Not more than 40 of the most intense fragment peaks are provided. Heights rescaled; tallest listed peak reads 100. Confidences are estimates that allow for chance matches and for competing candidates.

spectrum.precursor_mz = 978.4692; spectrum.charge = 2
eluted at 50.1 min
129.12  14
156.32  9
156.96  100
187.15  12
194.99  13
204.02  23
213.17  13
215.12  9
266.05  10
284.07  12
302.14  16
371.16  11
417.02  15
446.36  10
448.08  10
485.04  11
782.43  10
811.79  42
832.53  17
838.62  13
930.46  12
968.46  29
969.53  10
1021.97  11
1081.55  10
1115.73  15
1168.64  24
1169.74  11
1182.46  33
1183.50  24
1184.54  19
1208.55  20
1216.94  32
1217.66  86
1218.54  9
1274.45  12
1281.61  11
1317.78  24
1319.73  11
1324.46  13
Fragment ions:
m/z 782.43: y8
m/z 968.46: y10
m/z 485.04: y10 2+
m/z 1081.55: y11
m/z 1182.46: y12
m/z 1281.61: y13
m/z 215.12: b2
m/z 156.96: y1-H2O
m/z 811.79: y17-H2O 2+
m/z 187.15: a2
m/z 1217.66: a13
m/z 1183.50: y12 M+1
Possible sequences:
1. TLTSSGQVTLGEACSASTSR | strong, 90%
Mods: none
Elemental formula: C77H134N24O33S
Monoisotopic mass: 1954.9266 Da
Precursor error: -1.4 ppm
Matched intensity: 48%
Bond coverage: 6 of 19
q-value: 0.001
Protein: Kinesin-like protein KIF21A (Kif21a, Q9QXL2)
Residues: 1422-1441
Organism: Mus musculus
Precursor neutral mass: 1954.924 Da

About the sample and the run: In terms of species, the sample is from Mus musculus. Sample conditions: strain: Swiss; material: brain synaptic membrane fraction; time: postnatal day 15. Enzymatic digestion was performed using trypsin. Spectra were recorded on Orbitrap Fusion using HCD fragmentation. Fragment masses are of low resolution, good to about 0.5 m/z.